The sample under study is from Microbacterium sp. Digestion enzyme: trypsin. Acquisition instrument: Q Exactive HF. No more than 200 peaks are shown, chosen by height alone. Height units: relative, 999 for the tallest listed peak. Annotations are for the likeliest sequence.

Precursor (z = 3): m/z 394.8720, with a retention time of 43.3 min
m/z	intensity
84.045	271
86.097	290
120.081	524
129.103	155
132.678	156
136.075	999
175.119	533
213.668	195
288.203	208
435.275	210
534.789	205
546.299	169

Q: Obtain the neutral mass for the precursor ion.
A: That works out to 1181.594 Da: (m/z − 1.00728) × 3.

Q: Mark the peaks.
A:
84.045,imm E-H2O
86.097,imm L/I
120.081,imm F
136.075,imm Y
175.119,y1
288.203,y2
435.275,y3
534.789,y8++
546.299,y4-NH3

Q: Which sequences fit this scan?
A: NGERYQFLR 99%

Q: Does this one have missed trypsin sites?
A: After R4; 1 in total.